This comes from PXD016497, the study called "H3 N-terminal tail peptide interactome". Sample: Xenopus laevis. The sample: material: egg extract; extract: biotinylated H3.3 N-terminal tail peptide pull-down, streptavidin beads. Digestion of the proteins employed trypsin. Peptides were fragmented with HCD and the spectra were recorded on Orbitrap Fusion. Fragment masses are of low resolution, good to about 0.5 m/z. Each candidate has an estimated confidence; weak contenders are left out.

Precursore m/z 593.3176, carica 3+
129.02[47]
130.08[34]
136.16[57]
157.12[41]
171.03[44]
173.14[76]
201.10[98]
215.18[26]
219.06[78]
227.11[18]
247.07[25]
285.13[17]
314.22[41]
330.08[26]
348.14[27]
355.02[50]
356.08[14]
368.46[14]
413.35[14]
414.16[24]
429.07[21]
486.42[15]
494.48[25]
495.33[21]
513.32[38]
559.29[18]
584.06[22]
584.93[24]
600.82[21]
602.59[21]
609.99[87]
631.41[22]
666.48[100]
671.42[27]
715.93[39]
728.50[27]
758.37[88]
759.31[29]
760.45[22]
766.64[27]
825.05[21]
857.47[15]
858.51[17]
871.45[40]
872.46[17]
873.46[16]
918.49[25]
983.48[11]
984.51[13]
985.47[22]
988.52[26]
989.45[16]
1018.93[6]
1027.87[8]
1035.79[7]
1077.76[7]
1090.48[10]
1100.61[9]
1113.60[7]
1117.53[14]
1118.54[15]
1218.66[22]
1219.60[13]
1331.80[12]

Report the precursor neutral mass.
It is 1776.931 Da, since (m/z − 1.00728) × 3 gives that value.

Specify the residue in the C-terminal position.
K, that is, lysine.

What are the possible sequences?
DMTVITEDEISKLRK [0.99]

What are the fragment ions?
y(5) at 631.41 | y(8) at 988.52 | y(9) at 1117.53 | y(9)(2+) at 559.29 | y(10) at 1218.66 | y(10)(2+) at 609.99 | y(11) at 1331.80 | y(11)(2+) at 666.48 | y(12)(2+) at 715.93 | y(13)(2+) at 766.64 | b(2) at 247.07 | b(3) at 348.14 | y(1)-H2O at 129.02 | y(2)-H2O at 285.13 | y(9)-NH3 at 1100.61 | b(3)-H2O at 330.08 | a(2) at 219.06 | y(8) iso1 at 989.45 | y(10) iso1 at 1219.60

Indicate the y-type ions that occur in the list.
y5, y8, y9, y10, y11, y12 and y13.

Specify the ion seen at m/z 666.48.
Ion: y(11)(2+). m/z: 666.48. Corresponds to the last 11 residues (ITEDEISKLRK), charge 2+.

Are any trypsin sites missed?
The number of missed sites is 2: after K12 and R14.

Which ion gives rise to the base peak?
m/z 666.48 is y(11)(2+): the last 11 residues (ITEDEISKLRK), charge 2+.